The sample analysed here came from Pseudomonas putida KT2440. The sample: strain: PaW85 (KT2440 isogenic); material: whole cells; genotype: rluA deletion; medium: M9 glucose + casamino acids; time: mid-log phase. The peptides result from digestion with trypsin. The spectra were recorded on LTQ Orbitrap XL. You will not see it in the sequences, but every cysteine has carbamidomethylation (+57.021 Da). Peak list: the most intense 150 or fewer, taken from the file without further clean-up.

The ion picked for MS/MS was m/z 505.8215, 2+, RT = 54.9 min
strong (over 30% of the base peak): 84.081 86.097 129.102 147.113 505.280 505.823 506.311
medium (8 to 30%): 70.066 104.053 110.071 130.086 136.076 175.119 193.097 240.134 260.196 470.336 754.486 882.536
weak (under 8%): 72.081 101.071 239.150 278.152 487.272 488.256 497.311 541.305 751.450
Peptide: KQVNAPLLK - secure, 99%
Modified residues: none; Calculated monoisotopic mass: 1009.6284 Da; Mass error: +0.0 ppm; Backbone bonds with an ion: 5 of 8; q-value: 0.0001; Taxon: Pseudomonas putida; Observed mass: 1009.628 Da; Stretches of unproven order: V3-A5, P6-L7
Fragment ions: 147.113 (y1) | 260.196 (y2) | 470.336 (y4) | 754.486 (y7) | 882.536 (y8) | 541.305 (b5) | 751.450 (b7) | 129.102 (y1-H2O) | 130.086 (y1-NH3) | 239.150 (b2-H2O) | 240.134 (b2-NH3) | 497.311 (precursor-NH3 2+) | 505.823 (precursor 2+) | 70.066 (imm(P)) | 72.081 (imm(V)) | 84.081 (imm(K-NH3)) | 86.097 (imm(L/I)) | 101.071 (imm(Q))